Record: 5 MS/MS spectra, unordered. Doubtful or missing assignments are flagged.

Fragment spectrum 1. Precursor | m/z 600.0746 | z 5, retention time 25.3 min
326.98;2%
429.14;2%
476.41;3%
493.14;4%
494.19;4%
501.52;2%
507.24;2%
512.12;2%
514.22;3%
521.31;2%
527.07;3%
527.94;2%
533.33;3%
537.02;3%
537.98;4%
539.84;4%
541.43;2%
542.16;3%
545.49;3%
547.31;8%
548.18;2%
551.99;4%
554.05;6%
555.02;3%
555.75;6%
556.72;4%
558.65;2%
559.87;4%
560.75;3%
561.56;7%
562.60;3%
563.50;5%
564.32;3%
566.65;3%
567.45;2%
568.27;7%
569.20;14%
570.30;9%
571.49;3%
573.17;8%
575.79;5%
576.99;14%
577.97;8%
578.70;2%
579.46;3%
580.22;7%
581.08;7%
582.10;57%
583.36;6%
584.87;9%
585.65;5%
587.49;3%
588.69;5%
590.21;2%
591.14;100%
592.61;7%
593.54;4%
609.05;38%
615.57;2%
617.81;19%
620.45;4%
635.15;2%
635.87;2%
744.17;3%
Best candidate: no peptide assigned

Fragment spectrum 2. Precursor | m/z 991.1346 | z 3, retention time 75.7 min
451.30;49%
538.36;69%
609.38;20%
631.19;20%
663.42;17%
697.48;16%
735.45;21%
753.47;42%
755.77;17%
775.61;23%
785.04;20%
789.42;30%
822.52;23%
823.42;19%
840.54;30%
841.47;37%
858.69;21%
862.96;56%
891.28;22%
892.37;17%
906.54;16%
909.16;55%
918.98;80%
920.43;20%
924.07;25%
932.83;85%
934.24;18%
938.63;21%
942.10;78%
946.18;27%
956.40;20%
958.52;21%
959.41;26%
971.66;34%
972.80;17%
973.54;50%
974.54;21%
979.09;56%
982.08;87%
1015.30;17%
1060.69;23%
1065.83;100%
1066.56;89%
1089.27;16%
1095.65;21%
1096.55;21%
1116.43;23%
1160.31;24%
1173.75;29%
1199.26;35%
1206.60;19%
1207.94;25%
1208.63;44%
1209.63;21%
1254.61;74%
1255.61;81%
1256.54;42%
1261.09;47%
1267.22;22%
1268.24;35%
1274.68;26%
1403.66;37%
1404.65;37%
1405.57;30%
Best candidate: (tmtpro)-QEDGEEYVC(mmts)PMELGQASGSASK(tmtpro) via the M+2 peak
Match confidence: 0.99
Interpreted peaks:
451.30;49% (y1)
538.36;69% (y2)
609.38;20% (y3)
631.19;20% (unknown)
663.42;17% (unknown)
697.48;16% (unknown)
735.45;21% (y12 2+ or y5-H2O)
753.47;42% (y5)
755.77;17% (unknown)
775.61;23% (unknown)
785.04;20% (unknown)
789.42;30% (unknown)
822.52;23% (y6-H2O)
823.42;19% (unknown)
840.54;30% (y6)
841.47;37% (unknown)
858.69;21% (y14 2+)
862.96;56% (unknown)
891.28;22% (unknown)
892.37;17% (unknown)
906.54;16% (unknown)
909.16;55% (unknown)
918.98;80% (unknown)
920.43;20% (unknown)
924.07;25% (unknown)
932.83;85% (unknown)
934.24;18% (unknown)
938.63;21% (unknown)
942.10;78% (unknown)
946.18;27% (unknown)
956.40;20% (unknown)
958.52;21% (unknown)
959.41;26% (unknown)
971.66;34% (unknown)
972.80;17% (unknown)
973.54;50% (unknown)
974.54;21% (unknown)
979.09;56% (unknown)
982.08;87% (unknown)
1015.30;17% (unknown)
1060.69;23% (unknown)
1065.83;100% (b16 2+)
1066.56;89% (unknown)
1089.27;16% (unknown)
1095.65;21% (unknown)
1096.55;21% (y9)
1116.43;23% (unknown)
1160.31;24% (unknown)
1173.75;29% (unknown)
1199.26;35% (unknown)
1206.60;19% (unknown)
1207.94;25% (unknown)
1208.63;44% (unknown)
1209.63;21% (unknown)
1254.61;74% (b8)
1255.61;81% (unknown)
1256.54;42% (unknown)
1261.09;47% (unknown)
1267.22;22% (unknown)
1268.24;35% (unknown)
1274.68;26% (unknown)
1403.66;37% (b9)
1404.65;37% (b9 iso1)
1405.57;30% (unknown)

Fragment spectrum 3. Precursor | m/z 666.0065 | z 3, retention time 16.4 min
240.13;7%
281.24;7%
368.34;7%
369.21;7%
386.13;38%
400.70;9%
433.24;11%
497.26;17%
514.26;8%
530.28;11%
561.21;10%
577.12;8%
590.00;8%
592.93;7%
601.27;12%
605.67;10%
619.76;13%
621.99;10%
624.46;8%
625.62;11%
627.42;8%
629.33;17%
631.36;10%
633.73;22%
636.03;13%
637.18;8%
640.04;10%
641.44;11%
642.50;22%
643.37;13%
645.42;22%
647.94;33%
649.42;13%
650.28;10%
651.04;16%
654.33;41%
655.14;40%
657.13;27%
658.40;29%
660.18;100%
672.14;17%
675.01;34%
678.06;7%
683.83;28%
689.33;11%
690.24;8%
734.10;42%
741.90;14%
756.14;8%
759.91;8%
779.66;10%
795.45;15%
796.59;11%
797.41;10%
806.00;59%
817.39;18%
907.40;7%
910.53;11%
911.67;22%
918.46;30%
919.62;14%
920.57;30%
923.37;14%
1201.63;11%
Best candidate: (tmtpro)-QQQQQQQH(ox)QQPNR
Match confidence: 0.75
Competing matches: none of these (0.25)
Interpreted peaks:
240.13;7% (unknown)
281.24;7% (b2 2+)
368.34;7% (unknown)
369.21;7% (y3-NH3)
386.13;38% (y3)
400.70;9% (unknown)
433.24;11% (b1)
497.26;17% (unknown)
514.26;8% (y4)
530.28;11% (unknown)
561.21;10% (b2)
577.12;8% (unknown)
590.00;8% (unknown)
592.93;7% (unknown)
601.27;12% (b7 2+)
605.67;10% (unknown)
619.76;13% (unknown)
621.99;10% (unknown)
624.46;8% (unknown)
625.62;11% (unknown)
627.42;8% (unknown)
629.33;17% (unknown)
631.36;10% (unknown)
633.73;22% (unknown)
636.03;13% (unknown)
637.18;8% (unknown)
640.04;10% (unknown)
641.44;11% (unknown)
642.50;22% (unknown)
643.37;13% (unknown)
645.42;22% (unknown)
647.94;33% (unknown)
649.42;13% (unknown)
650.28;10% (unknown)
651.04;16% (unknown)
654.33;41% (y10 2+)
655.14;40% (unknown)
657.13;27% (unknown)
658.40;29% (unknown)
660.18;100% (precursor-H2O 3+)
672.14;17% (unknown)
675.01;34% (unknown)
678.06;7% (b8 2+)
683.83;28% (unknown)
689.33;11% (b3)
690.24;8% (unknown)
734.10;42% (unknown)
741.90;14% (b9 2+)
756.14;8% (unknown)
759.91;8% (unknown)
779.66;10% (unknown)
795.45;15% (y6)
796.59;11% (unknown)
797.41;10% (unknown)
806.00;59% (b10 2+)
817.39;18% (b4)
907.40;7% (unknown)
910.53;11% (unknown)
911.67;22% (b12 2+)
918.46;30% (unknown)
919.62;14% (unknown)
920.57;30% (unknown)
923.37;14% (y7)
1201.63;11% (b7)

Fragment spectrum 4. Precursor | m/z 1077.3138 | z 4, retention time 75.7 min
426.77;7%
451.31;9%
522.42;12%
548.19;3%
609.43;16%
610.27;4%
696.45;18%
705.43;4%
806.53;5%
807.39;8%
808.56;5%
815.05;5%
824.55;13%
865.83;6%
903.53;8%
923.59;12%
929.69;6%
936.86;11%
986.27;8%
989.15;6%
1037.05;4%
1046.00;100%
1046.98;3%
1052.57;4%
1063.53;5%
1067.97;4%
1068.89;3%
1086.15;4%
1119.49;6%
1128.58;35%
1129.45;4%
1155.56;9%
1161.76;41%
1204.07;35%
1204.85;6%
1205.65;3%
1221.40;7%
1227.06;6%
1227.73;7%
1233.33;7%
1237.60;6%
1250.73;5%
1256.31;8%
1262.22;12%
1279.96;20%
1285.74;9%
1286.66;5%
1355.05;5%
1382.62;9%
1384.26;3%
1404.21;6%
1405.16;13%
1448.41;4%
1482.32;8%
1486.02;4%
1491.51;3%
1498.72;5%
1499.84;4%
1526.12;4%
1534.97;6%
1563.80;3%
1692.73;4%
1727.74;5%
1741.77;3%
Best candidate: (tmtpro)-K(tmtpro)DIENQYETQITQIEHEVSSSGQEVQSSAK(tmtpro) via the M+1 peak
Match confidence: 0.60
Competing matches: (tmtpro)-K(tmtpro)DIENQYETQ(deam)ITQIEHEVSSSGQEVQSSAK(tmtpro) (0.15); (tmtpro)-K(tmtpro)DIENQYETQITQ(deam)IEHEVSSSGQEVQSSAK(tmtpro) (0.05); none of these (0.20)
Interpreted peaks (top candidate):
426.77;7% (b2 2+)
451.31;9% (y1)
522.42;12% (y2)
548.19;3% (unknown)
609.43;16% (y3)
610.27;4% (y3 iso1)
696.45;18% (y4)
705.43;4% (unknown)
806.53;5% (y5-H2O)
807.39;8% (unknown)
808.56;5% (unknown)
815.05;5% (b8 2+)
824.55;13% (y5)
865.83;6% (unknown)
903.53;8% (unknown)
923.59;12% (y6)
929.69;6% (b10 2+)
936.86;11% (unknown)
986.27;8% (unknown)
989.15;6% (unknown)
1037.05;4% (unknown)
1046.00;100% (unknown)
1046.98;3% (unknown)
1052.57;4% (y7)
1063.53;5% (unknown)
1067.97;4% (unknown)
1068.89;3% (unknown)
1086.15;4% (unknown)
1119.49;6% (unknown)
1128.58;35% (b24 3+)
1129.45;4% (unknown)
1155.56;9% (unknown)
1161.76;41% (unknown)
1204.07;35% (b26 3+)
1204.85;6% (unknown)
1205.65;3% (unknown)
1221.40;7% (unknown)
1227.06;6% (unknown)
1227.73;7% (unknown)
1233.33;7% (unknown)
1237.60;6% (y9)
1250.73;5% (unknown)
1256.31;8% (b28-H2O 3+ or b28-NH3 3+)
1262.22;12% (b28 3+)
1279.96;20% (unknown)
1285.74;9% (b29 3+)
1286.66;5% (unknown)
1355.05;5% (unknown)
1382.62;9% (unknown)
1384.26;3% (unknown)
1404.21;6% (unknown)
1405.16;13% (unknown)
1448.41;4% (unknown)
1482.32;8% (b20-H2O 2+)
1486.02;4% (unknown)
1491.51;3% (b20 2+)
1498.72;5% (y12)
1499.84;4% (unknown)
1526.12;4% (unknown)
1534.97;6% (b21 2+)
1563.80;3% (unknown)
1692.73;4% (unknown)
1727.74;5% (unknown)
1741.77;3% (unknown)

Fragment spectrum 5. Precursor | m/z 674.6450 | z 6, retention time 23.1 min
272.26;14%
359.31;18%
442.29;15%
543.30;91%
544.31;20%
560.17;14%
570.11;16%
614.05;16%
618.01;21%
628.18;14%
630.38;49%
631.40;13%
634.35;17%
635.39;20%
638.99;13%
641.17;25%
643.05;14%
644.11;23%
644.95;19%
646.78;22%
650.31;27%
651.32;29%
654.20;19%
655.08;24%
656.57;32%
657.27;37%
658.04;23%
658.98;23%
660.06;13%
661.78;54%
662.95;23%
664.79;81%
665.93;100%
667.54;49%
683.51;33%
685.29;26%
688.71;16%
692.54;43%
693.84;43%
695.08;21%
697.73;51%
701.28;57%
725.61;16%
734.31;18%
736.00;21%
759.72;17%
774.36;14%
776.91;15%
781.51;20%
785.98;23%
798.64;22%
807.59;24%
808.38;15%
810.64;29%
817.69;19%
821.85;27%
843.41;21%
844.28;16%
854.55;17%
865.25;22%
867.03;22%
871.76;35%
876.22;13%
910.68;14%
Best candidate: (tmtpro)-HGSSSGSSSSYGQHGSGSRQSLGHGQHGSGSGQ(deam)SPSPSR
Match confidence: 0.20
Competing matches: (tmtpro)-HGSSSGSSSSYGQHGSGSRQ(deam)SLGHGQHGSGSGQSPSPSR (0.20); (tmtpro)-HGSSSGSSSSYGQHGSGSRQSLGHGQ(deam)HGSGSGQSPSPSR (0.15); (tmtpro)-HGSSSGSSSSYGQ(deam)HGSGSRQSLGHGQHGSGSGQSPSPSR (0.15); none of these (0.30)
Interpreted peaks (top candidate):
272.26;14% (unknown)
359.31;18% (y3)
442.29;15% (b1)
543.30;91% (y5)
544.31;20% (y5 iso1)
560.17;14% (unknown)
570.11;16% (unknown)
614.05;16% (unknown)
618.01;21% (unknown)
628.18;14% (unknown)
630.38;49% (y6)
631.40;13% (y6 iso1)
634.35;17% (unknown)
635.39;20% (unknown)
638.99;13% (unknown)
641.17;25% (unknown)
643.05;14% (unknown)
644.11;23% (unknown)
644.95;19% (unknown)
646.78;22% (unknown)
650.31;27% (unknown)
651.32;29% (unknown)
654.20;19% (unknown)
655.08;24% (unknown)
656.57;32% (unknown)
657.27;37% (unknown)
658.04;23% (unknown)
658.98;23% (unknown)
660.06;13% (unknown)
661.78;54% (unknown)
662.95;23% (unknown)
664.79;81% (b11 2+)
665.93;100% (unknown)
667.54;49% (unknown)
683.51;33% (unknown)
685.29;26% (unknown)
688.71;16% (unknown)
692.54;43% (unknown)
693.84;43% (unknown)
695.08;21% (unknown)
697.73;51% (unknown)
701.28;57% (unknown)
725.61;16% (unknown)
734.31;18% (unknown)
736.00;21% (unknown)
759.72;17% (unknown)
774.36;14% (unknown)
776.91;15% (unknown)
781.51;20% (unknown)
785.98;23% (unknown)
798.64;22% (unknown)
807.59;24% (unknown)
808.38;15% (unknown)
810.64;29% (unknown)
817.69;19% (unknown)
821.85;27% (unknown)
843.41;21% (unknown)
844.28;16% (unknown)
854.55;17% (b15 2+)
865.25;22% (unknown)
867.03;22% (unknown)
871.76;35% (unknown)
876.22;13% (unknown)
910.68;14% (unknown)

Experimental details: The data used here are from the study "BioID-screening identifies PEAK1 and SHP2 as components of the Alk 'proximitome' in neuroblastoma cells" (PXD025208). The sample originates from Homo sapiens. Proteolytic enzyme: trypsin. Mass spectrometer: Orbitrap Fusion Lumos. Fragmentation method: CID. The fragment scans are low resolution (about ±0.5 m/z).